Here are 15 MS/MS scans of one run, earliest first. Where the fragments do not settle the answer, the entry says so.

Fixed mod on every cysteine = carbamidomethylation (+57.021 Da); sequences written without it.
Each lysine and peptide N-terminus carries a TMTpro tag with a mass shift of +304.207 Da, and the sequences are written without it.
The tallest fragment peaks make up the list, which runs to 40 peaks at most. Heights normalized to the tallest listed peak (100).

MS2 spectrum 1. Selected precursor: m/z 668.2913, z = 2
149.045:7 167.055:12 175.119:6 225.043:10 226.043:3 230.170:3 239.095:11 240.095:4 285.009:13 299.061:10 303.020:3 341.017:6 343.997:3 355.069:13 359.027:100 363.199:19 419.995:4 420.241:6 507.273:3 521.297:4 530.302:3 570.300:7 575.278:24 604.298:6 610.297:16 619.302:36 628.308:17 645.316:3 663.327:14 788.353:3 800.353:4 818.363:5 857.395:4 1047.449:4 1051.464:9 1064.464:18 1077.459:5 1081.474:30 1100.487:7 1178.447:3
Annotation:
y1 175.119
y3 363.199
b1 420.241
b2 507.273
y5 575.278
precursor-H3PO4++ 619.302
b4-H3PO4 663.327
y8-H3PO4 818.363
Candidate: DSSS[Phospho]PDSTR (confidence 85%) / DSS[Phospho]SPDSTR (confidence 15%)
Localization is not certain.
Formula: C43[13C]7H84N13[15N]2O25P
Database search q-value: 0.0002
Protein match: SPATS2-like protein (Spats2l, Q91WJ7)
Protein's organism: Mus musculus

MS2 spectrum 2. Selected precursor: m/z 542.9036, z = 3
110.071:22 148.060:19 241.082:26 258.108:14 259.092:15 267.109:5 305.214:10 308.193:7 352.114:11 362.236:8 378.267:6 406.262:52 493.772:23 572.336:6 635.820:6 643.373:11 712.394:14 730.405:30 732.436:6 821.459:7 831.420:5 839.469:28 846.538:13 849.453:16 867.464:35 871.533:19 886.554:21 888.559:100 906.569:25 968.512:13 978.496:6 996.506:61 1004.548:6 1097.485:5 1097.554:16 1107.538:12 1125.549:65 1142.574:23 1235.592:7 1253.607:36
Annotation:
immonium H 110.071
y1 148.060
y2-H2O 258.108
y2-NH3 259.092
HE internal 267.109
tag ion 305.214
a1 378.267
b1 406.262
b3-H3PO4 572.336
b4-H3PO4 643.373
b5-H3PO4 730.405
b6-H3PO4 867.464
b7-H3PO4 996.506
b8-H3PO4 1125.549
b9-H3PO4 1253.607
Candidate: TPS[Phospho]ASHEEQQE (confidence 60%) / TPSAS[Phospho]HEEQQE (confidence 40%)
Localization is not certain.
Protein match: Small glutamine-rich tetratricopeptide repeat-containing protein alpha (Sgta, Q8BJU0)
Protein's organism: Mus musculus

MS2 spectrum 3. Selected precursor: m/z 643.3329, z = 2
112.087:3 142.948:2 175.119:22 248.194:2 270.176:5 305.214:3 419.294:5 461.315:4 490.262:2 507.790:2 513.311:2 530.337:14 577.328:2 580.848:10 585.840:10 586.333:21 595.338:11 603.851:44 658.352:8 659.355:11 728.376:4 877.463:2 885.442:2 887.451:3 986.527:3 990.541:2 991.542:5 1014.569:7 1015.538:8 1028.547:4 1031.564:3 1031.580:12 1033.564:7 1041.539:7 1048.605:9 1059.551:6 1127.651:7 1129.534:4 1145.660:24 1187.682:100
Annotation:
immonium R-NH3 112.087
y1 175.119
tag ion 305.214
b1 461.315
y4 490.262
b2-H3PO4 530.337
y6 658.352
Candidate: RS[Phospho]PASIDR (confidence 90%)
Formula: C44[13C]7H90N15[15N]2O19P
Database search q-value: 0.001
Protein match: Signal-induced proliferation-associated 1-like protein 1 (Sipa1l1, Q8C0T5)
Protein's organism: Mus musculus

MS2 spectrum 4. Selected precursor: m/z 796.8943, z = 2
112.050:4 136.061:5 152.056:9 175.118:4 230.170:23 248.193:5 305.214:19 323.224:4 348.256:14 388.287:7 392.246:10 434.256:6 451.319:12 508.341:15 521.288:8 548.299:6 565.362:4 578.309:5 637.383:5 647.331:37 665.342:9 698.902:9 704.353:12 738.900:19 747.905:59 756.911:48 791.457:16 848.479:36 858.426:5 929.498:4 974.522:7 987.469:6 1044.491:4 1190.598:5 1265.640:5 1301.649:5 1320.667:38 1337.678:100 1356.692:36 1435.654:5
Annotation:
tag ion 305.214
b1 434.256
y1 451.319
b2 548.299
y2 565.362
b4-H3PO4 704.353
precursor-H3PO4++ 747.905
y4 791.457
b7-H3PO4 1044.491
Candidate: ENSS[Phospho]PENK (confidence 60%) / ENS[Phospho]SPENK (confidence 40%)
Localization is not certain.
Protein match: Denticleless protein homolog (Dtl, Q3TLR7)
Protein's organism: Mus musculus

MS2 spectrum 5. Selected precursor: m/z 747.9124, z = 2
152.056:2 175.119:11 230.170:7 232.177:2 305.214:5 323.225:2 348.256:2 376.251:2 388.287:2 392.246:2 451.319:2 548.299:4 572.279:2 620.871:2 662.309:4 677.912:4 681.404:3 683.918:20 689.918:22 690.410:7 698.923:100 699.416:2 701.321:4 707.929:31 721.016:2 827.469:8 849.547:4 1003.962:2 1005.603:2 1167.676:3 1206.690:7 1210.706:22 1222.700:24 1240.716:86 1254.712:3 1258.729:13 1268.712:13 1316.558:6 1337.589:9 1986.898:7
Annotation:
y1 175.119
tag ion 305.214
b1 392.246
b3-H3PO4 548.299
precursor-H3PO4++ 698.923
y4 849.547
y6-H3PO4 1005.603
Candidate: SSS[Phospho]LKER (confidence 55%) / SS[Phospho]SLKER (confidence 40%)
Localization is not certain.
Protein match: LIM domain and actin-binding protein 1 (Lima1, Q9ERG0)
Protein's organism: Mus musculus

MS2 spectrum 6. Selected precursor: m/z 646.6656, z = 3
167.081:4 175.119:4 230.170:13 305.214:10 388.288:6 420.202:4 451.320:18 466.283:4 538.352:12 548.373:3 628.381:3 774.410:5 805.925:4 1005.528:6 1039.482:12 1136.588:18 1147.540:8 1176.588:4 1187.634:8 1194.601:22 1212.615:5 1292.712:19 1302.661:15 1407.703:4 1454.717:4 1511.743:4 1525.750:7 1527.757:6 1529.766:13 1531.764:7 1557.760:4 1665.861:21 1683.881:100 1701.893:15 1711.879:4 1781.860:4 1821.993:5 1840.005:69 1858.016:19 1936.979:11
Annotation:
tag ion 305.214
y1 451.320
y2 538.352
b6 1005.528
b8-H3PO4 1187.634
b9-H3PO4 1302.661
Candidate: EQASERLS[Phospho]DSK (confidence 85%)
Formula: C65[13C]14H135N18[15N]4O31P
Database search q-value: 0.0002
Protein match: Small subunit processome component 20 homolog (Utp20, Q5XG71)
Protein's organism: Mus musculus

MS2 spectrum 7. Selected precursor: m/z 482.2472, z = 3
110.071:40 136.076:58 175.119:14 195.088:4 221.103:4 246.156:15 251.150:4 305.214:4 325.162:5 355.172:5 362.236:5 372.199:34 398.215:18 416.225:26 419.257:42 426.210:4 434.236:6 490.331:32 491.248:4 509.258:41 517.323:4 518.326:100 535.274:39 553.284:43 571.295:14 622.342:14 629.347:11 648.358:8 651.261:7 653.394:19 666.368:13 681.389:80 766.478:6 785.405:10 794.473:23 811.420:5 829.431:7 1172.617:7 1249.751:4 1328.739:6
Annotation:
immonium H 110.071
immonium Y 136.076
y1 175.119
y2 246.156
LH internal 251.150
tag ion 305.214
b1 362.236
y4-H3PO4 416.225
b2 419.257
a3 490.331
b3 518.326
y5-H3PO4 553.284
y5 651.261
a4 653.394
y6-H3PO4 666.368
b4 681.389
a5 766.478
b5 794.473
y7-H3PO4 829.431
Candidate: GGVYLHTS[Phospho]AR (confidence 65%) / GGVYLHT[Phospho]SAR (confidence 35%)
Localization is not certain.
Protein match: TBC1 domain family member 17 (Tbc1d17, Q8BYH7)
Protein's organism: Mus musculus

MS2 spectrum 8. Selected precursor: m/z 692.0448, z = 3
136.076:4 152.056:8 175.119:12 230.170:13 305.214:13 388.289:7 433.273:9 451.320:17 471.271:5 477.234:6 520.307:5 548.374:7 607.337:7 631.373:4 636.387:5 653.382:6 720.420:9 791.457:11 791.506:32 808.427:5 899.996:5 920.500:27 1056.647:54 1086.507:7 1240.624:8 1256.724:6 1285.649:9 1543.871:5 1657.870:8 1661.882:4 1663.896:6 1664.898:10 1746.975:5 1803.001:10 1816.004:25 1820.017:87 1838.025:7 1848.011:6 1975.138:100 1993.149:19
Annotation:
y1 175.119
tag ion 305.214
b1 433.273
b2 520.307
b3 607.337
b4 720.420
b5 791.457
y4 791.506
b6 920.500
y7-H3PO4 1056.647
y9-H3PO4 1256.724
y12-H3PO4 1543.871
Candidate: QSSLAEPVS[Phospho]PSKR (confidence 99%)
Formula: C74[13C]14H151N20[15N]4O30P
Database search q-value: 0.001
Protein match: A-kinase anchor protein 10, mitochondrial (Akap10, O88845)
Protein's organism: Mus musculus

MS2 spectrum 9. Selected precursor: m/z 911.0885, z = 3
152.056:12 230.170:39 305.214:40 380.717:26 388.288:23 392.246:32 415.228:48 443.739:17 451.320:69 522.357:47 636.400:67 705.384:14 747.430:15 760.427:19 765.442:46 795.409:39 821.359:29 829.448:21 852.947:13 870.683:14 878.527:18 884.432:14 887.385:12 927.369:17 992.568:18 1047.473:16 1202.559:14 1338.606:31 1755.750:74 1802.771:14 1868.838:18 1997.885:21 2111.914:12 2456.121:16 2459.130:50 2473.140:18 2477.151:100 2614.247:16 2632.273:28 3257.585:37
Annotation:
tag ion 305.214
b4++ 380.717
b1 392.246
b5-H3PO4++ 415.228
b6-H3PO4++ 443.739
y1 451.320
y2 522.357
y3 636.400
y4-H2O 747.430
b4 760.427
y4 765.442
b12-H3PO4++ 821.359
b5-H3PO4 829.448
y5 878.527
b13++ 927.369
y6 992.568
b9-H3PO4 1338.606
b13-H3PO4 1755.750
b14-H3PO4 1868.838
b15-H3PO4 1997.885
b16-H3PO4 2111.914
Candidate: SPRDS[Phospho]GCYESSENLENAK (confidence 99%)
Formula: C97[13C]14H178N27[15N]4O44PS
Protein match: SAM and SH3 domain-containing protein 1 (Sash1, P59808)
Protein's organism: Mus musculus

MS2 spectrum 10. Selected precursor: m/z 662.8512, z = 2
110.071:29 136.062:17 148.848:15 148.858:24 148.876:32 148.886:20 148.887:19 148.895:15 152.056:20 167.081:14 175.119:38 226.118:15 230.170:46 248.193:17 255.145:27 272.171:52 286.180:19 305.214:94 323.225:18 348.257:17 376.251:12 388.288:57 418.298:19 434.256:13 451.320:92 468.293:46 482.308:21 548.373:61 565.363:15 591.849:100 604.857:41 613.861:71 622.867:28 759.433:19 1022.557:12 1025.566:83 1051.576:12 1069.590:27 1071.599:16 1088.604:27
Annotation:
y1 175.119
y2-NH3 255.145
y2 272.171
tag ion 305.214
b1 418.298
y4 468.293
precursor-H3PO4++ 613.861
b5-H3PO4 759.433
Candidate: LGNTS[Phospho]PVPR (confidence 90%) / LGNT[Phospho]SPVPR (confidence 5%)
Localization is not certain.
Formula: C48[13C]7H95N14[15N]2O19P
Protein match: Centrosomal protein of 170 kDa protein B (Cep170b, Q80U49)
Protein's organism: Mus musculus

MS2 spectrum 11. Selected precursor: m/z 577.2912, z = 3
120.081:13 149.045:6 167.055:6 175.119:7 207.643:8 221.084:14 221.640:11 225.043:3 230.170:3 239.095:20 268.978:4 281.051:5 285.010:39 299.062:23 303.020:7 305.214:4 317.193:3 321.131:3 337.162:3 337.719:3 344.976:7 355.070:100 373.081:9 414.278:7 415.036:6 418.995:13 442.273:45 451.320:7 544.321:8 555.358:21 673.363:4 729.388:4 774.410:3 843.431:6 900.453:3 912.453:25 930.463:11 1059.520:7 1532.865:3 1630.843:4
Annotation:
immonium F 120.081
y1 175.119
b1++ 221.640
tag ion 305.214
y3 317.193
a1 414.278
b1 442.273
y5 544.321
b2 555.358
y6 673.363
b11-H3PO4++ 729.388
y7 774.410
y8-H3PO4 843.431
y9-H3PO4 930.463
Candidate: HLFSS[Phospho]TENLAAR (confidence 70%) / HLFS[Phospho]STENLAAR (confidence 25%)
Localization is not certain.
Protein match: Rab11 family-interacting protein 1 (Rab11fip1, Q9D620)
Protein's organism: Mus musculus

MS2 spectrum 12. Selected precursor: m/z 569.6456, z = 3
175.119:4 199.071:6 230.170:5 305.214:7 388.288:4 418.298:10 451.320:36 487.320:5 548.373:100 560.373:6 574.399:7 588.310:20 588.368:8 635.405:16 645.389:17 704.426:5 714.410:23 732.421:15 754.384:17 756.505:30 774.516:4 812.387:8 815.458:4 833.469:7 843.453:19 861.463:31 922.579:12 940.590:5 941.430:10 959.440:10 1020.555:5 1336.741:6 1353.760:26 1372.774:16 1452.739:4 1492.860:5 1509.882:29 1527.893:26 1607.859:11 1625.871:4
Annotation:
tag ion 305.214
b1 418.298
y1 451.320
b2-H3PO4 487.320
y2 548.373
b3-H3PO4 588.368
y3 635.405
b4-H3PO4 645.389
b5-H3PO4 732.421
b5-H2O 812.387
b6-H3PO4 861.463
b6-H2O 941.430
b6 959.440
Candidate: LS[Phospho]TGSELSPK (confidence 75%) / LST[Phospho]GSELSPK (confidence 20%)
Localization is not certain.
Protein match: MAP7 domain-containing protein 1 (Map7d1, A2AJI0)
Protein's organism: Mus musculus

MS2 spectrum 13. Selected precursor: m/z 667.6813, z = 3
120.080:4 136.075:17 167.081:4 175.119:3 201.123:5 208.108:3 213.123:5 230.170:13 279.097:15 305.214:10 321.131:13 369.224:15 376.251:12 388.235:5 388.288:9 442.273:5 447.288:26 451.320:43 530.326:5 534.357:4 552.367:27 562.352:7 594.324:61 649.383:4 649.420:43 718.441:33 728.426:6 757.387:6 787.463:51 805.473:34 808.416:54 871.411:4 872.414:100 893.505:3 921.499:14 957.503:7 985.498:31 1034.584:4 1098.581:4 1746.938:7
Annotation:
immonium Y 136.075
IS internal 201.123
YD internal 279.097
tag ion 305.214
b1 376.251
b2 447.288
y1 451.320
b3-CH4SO 530.326
y2-H2O 534.357
y2 552.367
b3 594.324
y3 649.420
y4-H3PO4 718.441
b4 757.387
y5-H3PO4 805.473
b5-CH4SO 808.416
b5 872.414
b6-CH4SO 921.499
a6 957.503
b6 985.498
b7-CH4SO 1034.584
b7 1098.581
Candidate: AAM[Oxidation]YDIISS[Phospho]PTK (confidence 95%)
Formula: C73[13C]14H144N15[15N]4O29PS
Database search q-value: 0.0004
Protein match: Nipped-B-like protein (Nipbl, Q6KCD5)
Protein's organism: Mus musculus

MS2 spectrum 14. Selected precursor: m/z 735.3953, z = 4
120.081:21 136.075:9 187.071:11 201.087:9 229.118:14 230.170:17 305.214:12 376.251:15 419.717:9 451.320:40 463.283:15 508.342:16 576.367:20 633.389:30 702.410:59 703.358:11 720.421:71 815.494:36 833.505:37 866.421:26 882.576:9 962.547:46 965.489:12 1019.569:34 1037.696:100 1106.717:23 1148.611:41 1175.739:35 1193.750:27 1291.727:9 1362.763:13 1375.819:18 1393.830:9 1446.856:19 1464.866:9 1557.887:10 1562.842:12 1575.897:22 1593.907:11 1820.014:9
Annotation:
EG internal 187.071
EA internal 201.087
EV internal 229.118
tag ion 305.214
b1 376.251
y1 451.320
b2 463.283
y2 508.342
b3 576.367
b4 633.389
b5-H2O 702.410
b5 720.421
b6-H2O 815.494
b6 833.505
b7 962.547
b8 1019.569
y4 1037.696
y5-H3PO4 1106.717
b9 1148.611
y6-H3PO4 1193.750
y6 1291.727
y7 1362.763
y8-H3PO4 1393.830
y9-H3PO4 1464.866
y9 1562.842
y10-H3PO4 1593.907
Candidate: ASLGSLEGEVEAEASS[Phospho]PKGK (confidence 98%)
Formula: C105[13C]21H212N25[15N]6O45P
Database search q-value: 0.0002
Protein match: AHNAK nucleoprotein (Ahnak, E9Q616)
Protein's organism: Mus musculus

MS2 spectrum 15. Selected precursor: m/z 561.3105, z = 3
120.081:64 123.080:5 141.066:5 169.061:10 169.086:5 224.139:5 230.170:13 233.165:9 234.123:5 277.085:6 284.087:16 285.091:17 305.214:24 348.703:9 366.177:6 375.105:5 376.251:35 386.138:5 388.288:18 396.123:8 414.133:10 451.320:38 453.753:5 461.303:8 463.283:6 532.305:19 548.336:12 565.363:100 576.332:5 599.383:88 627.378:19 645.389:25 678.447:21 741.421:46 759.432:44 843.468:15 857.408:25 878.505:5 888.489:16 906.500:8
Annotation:
immonium F 120.081
tag ion 305.214
b1 376.251
y1 451.320
b2 463.283
b3-H3PO4 532.305
y2-NH3 548.336
y2 565.363
b4-H3PO4 645.389
y3 678.447
b5-H3PO4 759.432
b5 857.408
b6-H3PO4 906.500
Candidate: ASS[Phospho]LNFLNK (confidence 98%)
Formula: C60[13C]14H123N14[15N]4O23P
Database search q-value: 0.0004
Protein match: Kinesin light chain 2 (Klc2, O88448)
Protein's organism: Mus musculus

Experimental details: Sample: Mus musculus. Sample details: material: chondrocytes; extract: phosphopeptide enriched (Fe-NTA); fraction: 10. Digestion protease: trypsin. Instrument used: Orbitrap Fusion Lumos.